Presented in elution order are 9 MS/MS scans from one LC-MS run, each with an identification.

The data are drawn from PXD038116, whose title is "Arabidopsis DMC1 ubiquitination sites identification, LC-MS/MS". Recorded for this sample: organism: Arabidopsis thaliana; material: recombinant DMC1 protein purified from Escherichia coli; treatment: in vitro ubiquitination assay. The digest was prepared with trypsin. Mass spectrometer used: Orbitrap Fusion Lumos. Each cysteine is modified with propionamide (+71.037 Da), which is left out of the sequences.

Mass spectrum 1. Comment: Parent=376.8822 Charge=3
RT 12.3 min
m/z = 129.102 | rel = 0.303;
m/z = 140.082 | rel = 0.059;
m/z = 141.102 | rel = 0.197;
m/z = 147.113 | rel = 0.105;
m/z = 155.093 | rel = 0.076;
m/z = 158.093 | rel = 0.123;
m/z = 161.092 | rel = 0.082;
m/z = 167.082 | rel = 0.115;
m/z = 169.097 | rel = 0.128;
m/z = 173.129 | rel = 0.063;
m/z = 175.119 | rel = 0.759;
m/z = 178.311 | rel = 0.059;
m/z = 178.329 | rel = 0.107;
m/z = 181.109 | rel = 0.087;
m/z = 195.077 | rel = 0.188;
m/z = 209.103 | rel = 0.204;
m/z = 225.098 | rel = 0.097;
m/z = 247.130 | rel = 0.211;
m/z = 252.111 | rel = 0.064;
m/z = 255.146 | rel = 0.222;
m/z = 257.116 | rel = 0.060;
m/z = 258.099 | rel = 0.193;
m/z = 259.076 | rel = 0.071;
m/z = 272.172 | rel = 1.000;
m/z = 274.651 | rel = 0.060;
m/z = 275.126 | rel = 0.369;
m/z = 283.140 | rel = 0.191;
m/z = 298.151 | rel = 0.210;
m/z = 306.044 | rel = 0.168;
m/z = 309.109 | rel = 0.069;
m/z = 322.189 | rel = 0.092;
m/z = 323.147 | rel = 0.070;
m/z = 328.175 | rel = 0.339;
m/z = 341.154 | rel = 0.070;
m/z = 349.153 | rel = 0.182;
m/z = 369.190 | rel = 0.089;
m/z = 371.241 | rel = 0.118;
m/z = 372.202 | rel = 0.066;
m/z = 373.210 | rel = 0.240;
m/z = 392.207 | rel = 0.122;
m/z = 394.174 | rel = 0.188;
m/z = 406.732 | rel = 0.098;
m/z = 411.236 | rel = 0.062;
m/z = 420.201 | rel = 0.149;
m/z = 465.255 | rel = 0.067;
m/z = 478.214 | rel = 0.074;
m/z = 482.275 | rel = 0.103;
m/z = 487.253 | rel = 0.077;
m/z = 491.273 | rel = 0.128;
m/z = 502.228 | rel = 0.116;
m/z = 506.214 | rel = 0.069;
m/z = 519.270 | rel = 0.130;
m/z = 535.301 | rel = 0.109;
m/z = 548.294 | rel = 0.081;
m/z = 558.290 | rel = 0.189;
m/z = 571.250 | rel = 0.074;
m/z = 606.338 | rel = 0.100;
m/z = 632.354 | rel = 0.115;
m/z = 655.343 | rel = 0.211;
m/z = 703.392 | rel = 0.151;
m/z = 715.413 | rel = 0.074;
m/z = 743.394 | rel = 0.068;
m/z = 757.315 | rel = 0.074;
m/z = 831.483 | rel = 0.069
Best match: KPAGGHVLAHAA
Certainty: 0.85
Not ruled out: anything else [0.15]
Mods: none
Elemental formula: C50H81N17O13
Identified fragments: 161.09 is y2; 169.10 is b4-NH3^2; 274.65 is b6^2; 298.15 is y3; 369.19 is y4; 411.24 is b5; 482.28 is y5; 548.29 is b6; 831.48 is b9

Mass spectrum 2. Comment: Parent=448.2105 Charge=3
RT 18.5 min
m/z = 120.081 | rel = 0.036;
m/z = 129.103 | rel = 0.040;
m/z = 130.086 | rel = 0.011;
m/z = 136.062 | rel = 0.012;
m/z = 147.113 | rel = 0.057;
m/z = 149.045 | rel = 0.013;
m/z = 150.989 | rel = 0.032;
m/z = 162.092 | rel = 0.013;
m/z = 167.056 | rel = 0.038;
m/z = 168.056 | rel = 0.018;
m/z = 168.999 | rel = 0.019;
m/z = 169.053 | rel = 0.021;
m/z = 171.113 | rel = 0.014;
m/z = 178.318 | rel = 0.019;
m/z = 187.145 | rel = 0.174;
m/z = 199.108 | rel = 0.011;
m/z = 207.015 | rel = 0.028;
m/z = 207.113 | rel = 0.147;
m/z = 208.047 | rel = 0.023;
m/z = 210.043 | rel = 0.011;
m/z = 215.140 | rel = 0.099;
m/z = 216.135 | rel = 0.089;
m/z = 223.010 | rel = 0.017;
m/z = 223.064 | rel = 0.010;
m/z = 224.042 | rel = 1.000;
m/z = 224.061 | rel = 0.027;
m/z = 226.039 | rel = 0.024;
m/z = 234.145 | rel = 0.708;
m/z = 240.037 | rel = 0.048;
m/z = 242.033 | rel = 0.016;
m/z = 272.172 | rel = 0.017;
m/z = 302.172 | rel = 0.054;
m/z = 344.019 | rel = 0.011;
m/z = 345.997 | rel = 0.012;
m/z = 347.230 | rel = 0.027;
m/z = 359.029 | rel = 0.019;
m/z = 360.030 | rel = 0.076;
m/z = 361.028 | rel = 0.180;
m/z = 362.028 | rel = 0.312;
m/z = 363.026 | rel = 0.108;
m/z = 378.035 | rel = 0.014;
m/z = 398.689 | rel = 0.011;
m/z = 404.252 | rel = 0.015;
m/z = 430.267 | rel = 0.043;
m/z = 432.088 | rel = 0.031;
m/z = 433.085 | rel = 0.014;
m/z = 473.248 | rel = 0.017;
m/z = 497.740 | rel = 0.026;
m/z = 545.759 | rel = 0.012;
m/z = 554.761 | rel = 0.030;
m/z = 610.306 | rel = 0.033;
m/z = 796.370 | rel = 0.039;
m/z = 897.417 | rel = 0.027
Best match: SFGGPTGEHNSPR
Certainty: 0.90
Not ruled out: -
Mods: none
Elemental formula: C56H83N19O20
Identified fragments: 120.08 is F immonium; 207.11 is a2; 272.17 is y2; 398.69 is y7^2; 473.25 is y4; 497.74 is y9^2; 545.76 is y11-H2O^2; 554.76 is y11^2; 610.31 is y5; 796.37 is y7; 897.42 is y8

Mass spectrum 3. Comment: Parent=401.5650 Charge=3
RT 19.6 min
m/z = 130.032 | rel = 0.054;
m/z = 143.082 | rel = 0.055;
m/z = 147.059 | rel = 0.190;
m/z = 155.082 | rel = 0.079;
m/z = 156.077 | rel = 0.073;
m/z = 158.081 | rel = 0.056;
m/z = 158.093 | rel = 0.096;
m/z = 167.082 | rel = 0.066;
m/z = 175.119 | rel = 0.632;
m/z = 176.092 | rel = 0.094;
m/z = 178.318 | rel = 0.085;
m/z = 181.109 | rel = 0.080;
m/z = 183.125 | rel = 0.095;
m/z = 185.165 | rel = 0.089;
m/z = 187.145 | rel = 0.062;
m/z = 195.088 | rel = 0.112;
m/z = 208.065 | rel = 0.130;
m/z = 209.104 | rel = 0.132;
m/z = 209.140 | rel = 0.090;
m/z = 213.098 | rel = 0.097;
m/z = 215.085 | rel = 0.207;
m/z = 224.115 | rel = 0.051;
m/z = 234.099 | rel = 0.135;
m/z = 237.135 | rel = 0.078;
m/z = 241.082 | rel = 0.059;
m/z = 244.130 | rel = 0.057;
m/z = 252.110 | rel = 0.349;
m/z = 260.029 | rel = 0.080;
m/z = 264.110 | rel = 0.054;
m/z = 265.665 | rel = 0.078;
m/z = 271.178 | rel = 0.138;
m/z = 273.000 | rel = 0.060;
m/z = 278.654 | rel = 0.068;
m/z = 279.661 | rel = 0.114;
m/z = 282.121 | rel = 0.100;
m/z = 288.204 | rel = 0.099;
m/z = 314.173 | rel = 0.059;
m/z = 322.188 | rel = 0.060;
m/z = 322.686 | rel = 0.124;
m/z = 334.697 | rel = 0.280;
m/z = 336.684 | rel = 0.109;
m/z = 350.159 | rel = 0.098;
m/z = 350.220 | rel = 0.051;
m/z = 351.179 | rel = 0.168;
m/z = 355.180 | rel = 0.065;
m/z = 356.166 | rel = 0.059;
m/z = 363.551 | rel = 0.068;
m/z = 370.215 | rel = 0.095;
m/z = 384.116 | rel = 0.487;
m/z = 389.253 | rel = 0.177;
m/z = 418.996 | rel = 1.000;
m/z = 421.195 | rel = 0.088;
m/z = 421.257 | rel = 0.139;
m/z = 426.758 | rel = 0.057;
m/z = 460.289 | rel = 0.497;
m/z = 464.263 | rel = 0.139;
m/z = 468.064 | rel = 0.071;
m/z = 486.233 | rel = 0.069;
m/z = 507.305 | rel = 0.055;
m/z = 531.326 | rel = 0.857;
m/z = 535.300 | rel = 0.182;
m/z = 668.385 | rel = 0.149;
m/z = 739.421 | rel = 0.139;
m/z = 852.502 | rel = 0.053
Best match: GGHVLAHAATIR
Certainty: 0.99
Not ruled out: -
Mods: none
Elemental formula: C52H87N19O14
Identified fragments: 143.08 is internal AA; 158.09 is y1-NH3; 175.12 is y1; 176.09 is b4^2; 181.11 is internal AH-CO; 195.09 is internal GH; 209.10 is internal AH; 209.14 is internal HV-CO; 224.12 is a3; 234.10 is b3-H2O; 237.14 is internal HV; 244.13 is internal AAT; 252.11 is b3; 271.18 is y2-NH3; 288.20 is y2; 322.19 is internal LAH; 334.70 is y6^2; 336.68 is b7^2; 350.22 is internal HVL; 351.18 is b4; 363.55 is y10^3; 370.22 is y7^2; 389.25 is y3; 421.26 is internal HVLA; 426.76 is y8^2; 460.29 is y4; 464.26 is b5; 507.31 is a6; 531.33 is y5; 535.30 is b6; 668.39 is y6; 739.42 is y7; 852.50 is y8

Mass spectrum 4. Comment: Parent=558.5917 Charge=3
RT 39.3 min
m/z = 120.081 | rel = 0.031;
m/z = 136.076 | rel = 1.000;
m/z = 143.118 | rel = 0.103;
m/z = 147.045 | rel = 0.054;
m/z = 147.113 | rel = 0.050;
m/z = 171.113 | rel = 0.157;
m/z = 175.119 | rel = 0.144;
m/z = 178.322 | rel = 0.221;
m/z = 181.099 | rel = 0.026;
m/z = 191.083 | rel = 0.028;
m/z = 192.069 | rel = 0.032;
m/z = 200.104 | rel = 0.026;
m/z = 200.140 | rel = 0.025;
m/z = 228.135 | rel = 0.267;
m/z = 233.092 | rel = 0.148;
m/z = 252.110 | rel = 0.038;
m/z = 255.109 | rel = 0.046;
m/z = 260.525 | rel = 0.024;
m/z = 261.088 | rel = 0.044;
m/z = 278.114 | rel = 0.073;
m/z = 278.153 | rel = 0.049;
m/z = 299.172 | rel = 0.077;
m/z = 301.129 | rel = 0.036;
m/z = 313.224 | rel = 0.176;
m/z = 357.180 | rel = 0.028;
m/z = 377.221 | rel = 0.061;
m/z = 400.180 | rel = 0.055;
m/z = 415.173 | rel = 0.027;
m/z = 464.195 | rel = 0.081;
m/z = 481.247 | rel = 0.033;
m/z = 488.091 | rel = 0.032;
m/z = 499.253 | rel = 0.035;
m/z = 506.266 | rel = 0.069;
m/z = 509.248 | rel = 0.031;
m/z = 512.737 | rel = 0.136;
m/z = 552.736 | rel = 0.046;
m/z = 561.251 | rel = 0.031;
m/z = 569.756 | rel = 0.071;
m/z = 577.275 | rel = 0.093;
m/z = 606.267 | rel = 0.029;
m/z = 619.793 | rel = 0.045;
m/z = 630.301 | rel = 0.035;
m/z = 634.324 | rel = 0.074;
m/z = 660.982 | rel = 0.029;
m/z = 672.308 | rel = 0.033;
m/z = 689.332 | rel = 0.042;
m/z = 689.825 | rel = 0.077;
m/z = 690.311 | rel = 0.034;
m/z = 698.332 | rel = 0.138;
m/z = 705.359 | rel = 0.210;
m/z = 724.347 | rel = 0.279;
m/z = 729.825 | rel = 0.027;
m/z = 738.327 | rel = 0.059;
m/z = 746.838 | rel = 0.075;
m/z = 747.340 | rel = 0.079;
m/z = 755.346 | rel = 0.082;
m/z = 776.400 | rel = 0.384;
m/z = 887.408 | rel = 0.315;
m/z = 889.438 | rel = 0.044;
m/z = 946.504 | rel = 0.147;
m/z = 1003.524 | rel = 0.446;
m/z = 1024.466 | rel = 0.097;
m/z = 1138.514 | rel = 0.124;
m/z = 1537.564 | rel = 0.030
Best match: YNGTVNHYFLCDR picked at isotope +1
Certainty: 0.99
Not ruled out: -
Mods: only the fixed ones
Elemental formula: C74H105N21O22S
Identified fragments: 120.08 is F immonium; 136.08 is Y immonium; 175.12 is y1; 252.11 is internal NH; 261.09 is b2-NH3; 278.11 is b2; 301.13 is internal HY; 415.17 is internal NHY; 464.20 is y3; 512.74 is y7^2; 561.25 is y8-NH3^2; 569.76 is y8^2; 577.28 is y4; 689.33 is y11-H2O^2; 689.83 is y11-NH3^2; 698.33 is y11^2; 724.35 is y5; 746.84 is y12-NH3^2; 747.34 is y12-NH3^2 isotope; 755.35 is y12^2; 887.41 is y6; 1024.47 is y7; 1138.51 is y8

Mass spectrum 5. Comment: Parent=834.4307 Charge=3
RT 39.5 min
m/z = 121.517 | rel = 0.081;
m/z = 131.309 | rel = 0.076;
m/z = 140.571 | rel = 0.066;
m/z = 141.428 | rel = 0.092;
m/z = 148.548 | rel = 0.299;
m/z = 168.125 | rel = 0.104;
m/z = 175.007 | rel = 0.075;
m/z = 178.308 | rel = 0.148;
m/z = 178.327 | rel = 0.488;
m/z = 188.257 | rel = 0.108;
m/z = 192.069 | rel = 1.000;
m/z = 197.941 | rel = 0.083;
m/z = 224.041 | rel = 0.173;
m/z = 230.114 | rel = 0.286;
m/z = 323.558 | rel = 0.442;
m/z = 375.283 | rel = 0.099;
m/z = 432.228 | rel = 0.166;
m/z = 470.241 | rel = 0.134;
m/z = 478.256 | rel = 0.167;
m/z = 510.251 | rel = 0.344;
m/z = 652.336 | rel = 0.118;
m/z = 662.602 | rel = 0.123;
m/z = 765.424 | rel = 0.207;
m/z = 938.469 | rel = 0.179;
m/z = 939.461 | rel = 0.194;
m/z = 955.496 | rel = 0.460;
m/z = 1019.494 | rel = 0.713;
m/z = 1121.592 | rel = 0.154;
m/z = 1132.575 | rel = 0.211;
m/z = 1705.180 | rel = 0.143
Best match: TQLAHTLCVTTQLPTNM[Oxidation]KGGNGK picked at isotope +1
Certainty: 0.90
Not ruled out: -
Mods: oxidation on M17
Elemental formula: C104H178N32O35S2
Identified fragments: 230.11 is b2; 432.23 is y5; 470.24 is b8^2; 510.25 is y10^2; 652.34 is b6; 765.42 is b7; 939.46 is b8; 955.50 is y10-CH4SO; 1019.49 is y10; 1121.59 is b10-H2O; 1132.58 is y11

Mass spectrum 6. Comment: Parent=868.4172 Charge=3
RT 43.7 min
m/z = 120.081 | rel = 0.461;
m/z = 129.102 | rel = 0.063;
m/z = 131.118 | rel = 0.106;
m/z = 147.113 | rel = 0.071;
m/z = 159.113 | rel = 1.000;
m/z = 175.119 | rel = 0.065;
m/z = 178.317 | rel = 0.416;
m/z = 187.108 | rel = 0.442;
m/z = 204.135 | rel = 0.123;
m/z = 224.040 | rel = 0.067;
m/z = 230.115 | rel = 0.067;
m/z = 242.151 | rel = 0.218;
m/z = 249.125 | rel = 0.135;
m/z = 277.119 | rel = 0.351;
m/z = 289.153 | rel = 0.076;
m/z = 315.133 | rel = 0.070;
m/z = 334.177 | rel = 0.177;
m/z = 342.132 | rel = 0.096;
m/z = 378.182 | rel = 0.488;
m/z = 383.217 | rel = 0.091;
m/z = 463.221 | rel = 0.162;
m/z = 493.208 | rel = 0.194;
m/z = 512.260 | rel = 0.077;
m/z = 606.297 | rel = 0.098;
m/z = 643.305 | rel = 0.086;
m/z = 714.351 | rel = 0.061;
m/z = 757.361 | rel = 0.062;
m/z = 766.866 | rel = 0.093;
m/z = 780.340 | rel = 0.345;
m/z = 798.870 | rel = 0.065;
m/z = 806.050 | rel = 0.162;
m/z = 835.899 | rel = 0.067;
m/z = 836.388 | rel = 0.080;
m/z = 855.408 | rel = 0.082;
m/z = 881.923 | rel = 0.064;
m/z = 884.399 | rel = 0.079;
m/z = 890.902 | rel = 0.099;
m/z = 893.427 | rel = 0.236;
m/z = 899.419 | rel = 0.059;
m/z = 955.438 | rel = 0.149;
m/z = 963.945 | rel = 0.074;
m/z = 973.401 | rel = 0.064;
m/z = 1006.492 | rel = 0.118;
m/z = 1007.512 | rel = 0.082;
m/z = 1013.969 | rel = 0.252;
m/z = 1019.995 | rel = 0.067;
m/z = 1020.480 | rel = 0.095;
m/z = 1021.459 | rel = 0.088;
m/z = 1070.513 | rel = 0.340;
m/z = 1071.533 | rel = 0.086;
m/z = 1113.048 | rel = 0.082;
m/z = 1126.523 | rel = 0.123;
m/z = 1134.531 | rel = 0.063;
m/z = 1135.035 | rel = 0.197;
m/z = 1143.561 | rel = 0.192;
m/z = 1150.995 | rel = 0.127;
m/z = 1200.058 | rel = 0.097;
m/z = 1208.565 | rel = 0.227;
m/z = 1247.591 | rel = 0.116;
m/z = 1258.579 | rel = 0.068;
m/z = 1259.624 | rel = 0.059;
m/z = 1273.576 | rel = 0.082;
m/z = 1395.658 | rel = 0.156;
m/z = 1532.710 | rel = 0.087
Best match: SVFELTQQHHHDHLICLDCGK picked at isotope +1
Certainty: 0.99
Not ruled out: -
Mods: only the fixed ones
Elemental formula: C112H172N34O34S2
Identified fragments: 120.08 is F immonium; 129.10 is y1-H2O; 147.11 is y1; 159.11 is a2; 187.11 is b2; 204.14 is y2; 230.12 is internal TQ; 249.13 is internal FE-CO; 277.12 is internal FE; 334.18 is b3; 378.18 is y3; 463.22 is b4; 493.21 is y4; 606.30 is y5; 766.87 is y12^2; 780.34 is y6; 798.87 is b13^2; 806.05 is y19^3; 855.41 is b14^2; 890.90 is y14-NH3^2; 893.43 is y7; 899.42 is y14^2; 1006.49 is y8; 1013.97 is y16^2; 1070.51 is b9; 1113.05 is b18^2; 1126.52 is y9-NH3; 1135.04 is y18^2; 1143.56 is y9; 1200.06 is b19^2; 1208.57 is y19^2; 1258.58 is y10; 1395.66 is y11; 1532.71 is y12

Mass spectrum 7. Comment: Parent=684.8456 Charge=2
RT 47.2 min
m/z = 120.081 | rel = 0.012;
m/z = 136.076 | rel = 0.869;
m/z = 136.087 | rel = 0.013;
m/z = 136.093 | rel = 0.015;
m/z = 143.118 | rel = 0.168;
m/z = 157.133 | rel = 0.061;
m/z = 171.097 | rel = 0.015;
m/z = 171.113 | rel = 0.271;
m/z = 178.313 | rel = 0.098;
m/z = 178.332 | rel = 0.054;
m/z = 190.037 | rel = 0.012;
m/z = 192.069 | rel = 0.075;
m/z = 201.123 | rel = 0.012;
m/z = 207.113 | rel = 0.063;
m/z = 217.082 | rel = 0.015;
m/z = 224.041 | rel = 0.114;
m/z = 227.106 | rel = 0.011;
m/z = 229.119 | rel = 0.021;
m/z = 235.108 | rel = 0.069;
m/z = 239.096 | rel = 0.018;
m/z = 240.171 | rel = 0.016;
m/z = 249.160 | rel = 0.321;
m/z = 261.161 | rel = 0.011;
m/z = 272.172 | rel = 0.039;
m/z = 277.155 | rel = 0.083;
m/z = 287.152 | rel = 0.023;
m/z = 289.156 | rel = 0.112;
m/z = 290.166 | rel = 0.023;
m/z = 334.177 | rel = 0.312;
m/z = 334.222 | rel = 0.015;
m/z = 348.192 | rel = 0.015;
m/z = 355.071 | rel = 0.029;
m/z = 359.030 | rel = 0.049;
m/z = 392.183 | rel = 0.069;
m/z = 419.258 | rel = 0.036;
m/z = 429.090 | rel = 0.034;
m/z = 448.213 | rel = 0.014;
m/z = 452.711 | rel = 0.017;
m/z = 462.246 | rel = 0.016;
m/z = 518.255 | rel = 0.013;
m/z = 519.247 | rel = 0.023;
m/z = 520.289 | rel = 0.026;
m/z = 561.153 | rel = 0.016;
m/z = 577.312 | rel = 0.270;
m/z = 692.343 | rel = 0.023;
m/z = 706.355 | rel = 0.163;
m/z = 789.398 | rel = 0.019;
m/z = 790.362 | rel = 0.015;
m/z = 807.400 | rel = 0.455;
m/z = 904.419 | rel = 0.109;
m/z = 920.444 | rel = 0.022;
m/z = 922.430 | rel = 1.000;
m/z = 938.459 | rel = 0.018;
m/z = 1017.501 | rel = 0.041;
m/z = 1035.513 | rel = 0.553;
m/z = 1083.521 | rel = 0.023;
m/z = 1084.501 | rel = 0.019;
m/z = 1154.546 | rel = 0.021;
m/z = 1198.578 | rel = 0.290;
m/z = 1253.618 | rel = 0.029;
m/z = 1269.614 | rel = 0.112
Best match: VAYIDTEGTFRP
Certainty: 0.99
Not ruled out: -
Mods: none
Elemental formula: C62H93N15O20
Identified fragments: 120.08 is F immonium; 136.08 is Y immonium; 143.12 is a2; 171.11 is b2; 201.12 is internal ID-CO; 207.11 is internal AY-CO; 217.08 is internal DT; 229.12 is internal ID; 235.11 is internal AY; 249.16 is internal YI-CO; 272.17 is y2; 277.16 is internal YI; 334.18 is b3; 348.19 is internal AYI; 392.18 is internal YID; 452.71 is y8-H2O^2; 462.25 is internal GTFR; 518.26 is y9^2; 520.29 is y4; 577.31 is y5; 706.36 is y6; 789.40 is y7-H2O; 807.40 is y7; 904.42 is y8-H2O; 922.43 is y8; 1017.50 is y9-H2O; 1035.51 is y9; 1198.58 is y10; 1253.62 is b11; 1269.61 is y11

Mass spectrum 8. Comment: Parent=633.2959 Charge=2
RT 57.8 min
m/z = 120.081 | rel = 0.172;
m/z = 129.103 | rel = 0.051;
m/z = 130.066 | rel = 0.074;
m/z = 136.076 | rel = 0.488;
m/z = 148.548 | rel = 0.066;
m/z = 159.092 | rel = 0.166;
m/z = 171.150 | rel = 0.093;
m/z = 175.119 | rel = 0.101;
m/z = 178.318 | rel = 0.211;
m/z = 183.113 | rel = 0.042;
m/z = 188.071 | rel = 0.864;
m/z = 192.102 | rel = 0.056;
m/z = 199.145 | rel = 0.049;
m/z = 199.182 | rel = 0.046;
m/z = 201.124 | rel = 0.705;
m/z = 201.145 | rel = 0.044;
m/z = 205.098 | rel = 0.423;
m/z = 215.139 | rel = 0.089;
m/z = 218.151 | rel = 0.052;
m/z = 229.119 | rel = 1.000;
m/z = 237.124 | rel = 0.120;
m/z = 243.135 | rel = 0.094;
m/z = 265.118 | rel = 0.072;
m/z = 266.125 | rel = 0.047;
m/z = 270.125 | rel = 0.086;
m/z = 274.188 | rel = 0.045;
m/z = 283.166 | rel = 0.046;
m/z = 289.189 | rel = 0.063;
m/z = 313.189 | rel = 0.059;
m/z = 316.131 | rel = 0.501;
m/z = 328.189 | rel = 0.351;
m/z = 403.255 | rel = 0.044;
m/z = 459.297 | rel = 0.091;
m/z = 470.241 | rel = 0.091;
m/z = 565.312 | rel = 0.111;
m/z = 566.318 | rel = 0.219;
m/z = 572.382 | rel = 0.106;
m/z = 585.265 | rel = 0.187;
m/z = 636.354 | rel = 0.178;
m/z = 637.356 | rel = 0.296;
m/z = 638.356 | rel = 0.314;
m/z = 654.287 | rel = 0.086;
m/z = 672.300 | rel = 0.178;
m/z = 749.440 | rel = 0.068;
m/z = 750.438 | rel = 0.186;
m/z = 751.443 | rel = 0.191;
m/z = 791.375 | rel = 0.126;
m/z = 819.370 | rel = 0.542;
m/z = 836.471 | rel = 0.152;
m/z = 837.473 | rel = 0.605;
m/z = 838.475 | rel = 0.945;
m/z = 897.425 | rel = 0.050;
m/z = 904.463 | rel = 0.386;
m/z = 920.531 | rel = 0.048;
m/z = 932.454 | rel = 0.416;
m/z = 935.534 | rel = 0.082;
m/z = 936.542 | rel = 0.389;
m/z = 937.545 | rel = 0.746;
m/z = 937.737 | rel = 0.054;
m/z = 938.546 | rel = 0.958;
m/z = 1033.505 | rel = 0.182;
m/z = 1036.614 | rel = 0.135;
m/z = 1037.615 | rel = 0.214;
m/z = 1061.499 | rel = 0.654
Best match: RTPDDSFLEW
Certainty: 0.99
Not ruled out: -
Mods: none
Elemental formula: C57H80N14O19
Identified fragments: 120.08 is F immonium; 159.09 is W immonium; 205.10 is y1; 316.13 is y2-H2O; 470.24 is b4; 585.27 is b5; 654.29 is b6-H2O; 672.30 is b6; 791.38 is a7; 819.37 is b7; 904.46 is a8; 932.45 is b8; 1033.51 is a9; 1061.50 is b9

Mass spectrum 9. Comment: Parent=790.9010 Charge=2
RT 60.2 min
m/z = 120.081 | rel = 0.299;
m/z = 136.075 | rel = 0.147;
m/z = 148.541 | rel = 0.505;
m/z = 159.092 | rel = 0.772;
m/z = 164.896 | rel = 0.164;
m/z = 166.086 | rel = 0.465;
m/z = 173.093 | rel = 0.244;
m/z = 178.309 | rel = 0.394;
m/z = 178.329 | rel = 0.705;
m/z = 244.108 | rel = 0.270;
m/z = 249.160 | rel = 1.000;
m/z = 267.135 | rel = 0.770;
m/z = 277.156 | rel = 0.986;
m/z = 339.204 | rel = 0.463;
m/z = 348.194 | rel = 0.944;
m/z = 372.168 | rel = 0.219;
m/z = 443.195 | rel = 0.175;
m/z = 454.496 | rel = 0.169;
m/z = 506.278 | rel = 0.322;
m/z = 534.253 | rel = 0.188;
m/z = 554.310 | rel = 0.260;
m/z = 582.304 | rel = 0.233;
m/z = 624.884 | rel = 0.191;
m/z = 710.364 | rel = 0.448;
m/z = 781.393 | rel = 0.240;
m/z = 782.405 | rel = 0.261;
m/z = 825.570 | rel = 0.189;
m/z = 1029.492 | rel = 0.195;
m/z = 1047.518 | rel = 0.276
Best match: YIAWPLQGWQATF
Certainty: 0.85
Not ruled out: anything else [0.15]
Mods: none
Elemental formula: C79H105N17O18
Identified fragments: 120.08 is F immonium; 136.08 is Y immonium; 159.09 is W immonium; 166.09 is y1; 173.09 is internal AT; 244.11 is internal GW; 249.16 is a2; 267.14 is y2; 277.16 is b2; 339.20 is internal PLQ; 348.19 is b3; 372.17 is internal QGW; 582.30 is internal PLQGW; 710.36 is internal PLQGWQ; 1047.52 is y9